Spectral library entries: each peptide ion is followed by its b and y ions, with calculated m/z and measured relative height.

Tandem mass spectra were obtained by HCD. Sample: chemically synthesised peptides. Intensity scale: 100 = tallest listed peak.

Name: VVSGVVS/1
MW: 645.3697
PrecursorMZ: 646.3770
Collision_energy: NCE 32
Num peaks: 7
199.1441 22 b2
205.1183 15 y2
286.1761 7 b3
343.1976 100 b4
442.2660 50 b5
448.2402 2 y5
541.3344 5 b6

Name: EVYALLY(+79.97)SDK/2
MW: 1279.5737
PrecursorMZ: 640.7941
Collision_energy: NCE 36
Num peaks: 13
147.1128 19 y1
229.1183 41 b2
262.1397 14 y2
349.1718 41 y3
392.1816 13 b3
409.6884 3 y6++
445.2070 22 y7++
463.2187 6 b4
592.2014 100 y4
705.2855 97 y5
818.3696 84 y6
889.4067 61 y7
1052.4700 39 y8

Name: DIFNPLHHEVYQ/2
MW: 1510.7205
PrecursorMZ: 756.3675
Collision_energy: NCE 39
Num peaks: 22
147.0764 100 y1
229.1183 88 b2
310.1397 59 y2
376.1867 20 b3
409.2082 2 y3
487.7458 8 b8++
490.2296 10 b4
511.7563 1 y8++
552.2671 10 b9++
587.2824 9 b5
601.8013 2 b10++
675.3097 26 y5
683.3329 6 b11++
700.3665 10 b6
812.3686 15 y6
837.4254 12 b7
925.4526 1 y7
974.4843 21 b8
1022.5054 15 y8
1103.5269 16 b9
1136.5483 3 y9
1202.5953 4 b10

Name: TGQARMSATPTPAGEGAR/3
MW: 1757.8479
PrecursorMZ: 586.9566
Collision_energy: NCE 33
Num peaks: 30
159.0764 3 b2
175.1190 3 y1
287.1350 2 b3
303.1775 7 y3
329.1694 47 y7++
358.1721 1 b4
366.6765 1 b7++
379.6932 3 y8++
402.1951 3 b8++
428.2196 4 y9++
432.2201 2 y4
452.7189 3 b9++
478.7434 2 y10++
489.2416 22 y5
501.2453 3 b10++
514.2732 2 b5
551.7691 2 b11++
560.2787 24 y6
600.2955 2 b12++
645.3137 3 b6
657.3315 100 y7
732.3458 4 b7
736.8674 2 y15++
758.3792 9 y8
800.8967 2 y16++
803.3829 21 b8
829.4073 1 y17++
855.4319 29 y9
904.4305 44 b9
1102.5310 9 b11

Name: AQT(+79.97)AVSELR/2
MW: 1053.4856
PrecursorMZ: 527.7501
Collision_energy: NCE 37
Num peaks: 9
175.1190 23 y1
200.1030 29 b2
288.2030 46 y2
302.1767 1 y5++
381.1170 7 b3
417.2456 8 y3
504.2776 100 y4
603.3461 73 y5
674.3832 68 y6

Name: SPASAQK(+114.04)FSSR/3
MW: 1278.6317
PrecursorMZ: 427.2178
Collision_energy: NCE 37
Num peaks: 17
175.1190 20 y1
185.0921 22 b2
248.6293 1 y4++
256.1292 21 b3
262.1510 14 y2
343.1612 7 b4
349.1830 80 y3
369.6983 2 y5++
414.1983 5 b5
466.2352 2 b8++
496.2514 100 y4
542.2569 3 b6
738.3893 16 y5
866.4479 5 y6
937.4850 4 y7
1024.5171 3 y8
1095.5542 2 y9

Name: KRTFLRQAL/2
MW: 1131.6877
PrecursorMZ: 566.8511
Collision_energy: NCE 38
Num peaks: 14
132.1019 27 y1
203.1390 9 y2
285.2033 17 b2
401.7560 75 b6++
465.7852 19 b7++
487.2987 29 y4
501.3038 24 b8++
502.8036 25 y8++
533.3195 7 b4
600.3828 13 y5
646.4035 22 b5
747.4512 26 y6
802.5046 9 b6
848.4988 100 y7